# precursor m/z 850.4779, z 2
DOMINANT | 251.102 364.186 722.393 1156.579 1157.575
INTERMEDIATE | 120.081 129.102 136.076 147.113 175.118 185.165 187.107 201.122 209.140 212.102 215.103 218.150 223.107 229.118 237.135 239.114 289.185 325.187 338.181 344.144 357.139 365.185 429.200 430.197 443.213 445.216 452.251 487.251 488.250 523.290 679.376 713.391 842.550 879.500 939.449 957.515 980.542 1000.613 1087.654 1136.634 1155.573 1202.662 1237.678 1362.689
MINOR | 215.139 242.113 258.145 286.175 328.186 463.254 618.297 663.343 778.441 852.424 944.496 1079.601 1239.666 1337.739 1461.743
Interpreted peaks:
y1	147.113
y2	218.150
y3	289.185
y4	452.251
y5	523.290
y7	679.376
y8	778.441
y9	879.500
y10	980.542
y11	1079.601
y12	1136.634
y13	1237.678
b2	251.102
b3	364.186
b4	463.254
y1-H2O	129.102
y2-NH3	201.122
a2	223.107
internal-VTG	258.145
imm(Y)	136.076
Proposed peptides:
  SYLVTGVTTVGVAYAAK | probable, 90%
Modifications: none
Elemental formula: C78H126N18O24
Theoretical neutral mass: 1698.9192 Da
Share of listed intensity explained: 37%
Bonds covered: 14 of 16
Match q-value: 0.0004
Termini: one end was not made by the enzyme
Order not fixed by the main ion series: S1-Y2, G11-V12

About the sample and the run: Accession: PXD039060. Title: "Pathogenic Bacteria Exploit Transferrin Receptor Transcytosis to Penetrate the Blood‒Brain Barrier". This one is from Homo sapiens. The sample: strain: HBMEC (human brain microvascular endothelial cells). The proteins were cleaved with trypsin. MS/MS on Q Exactive HF, fragmentation by HCD.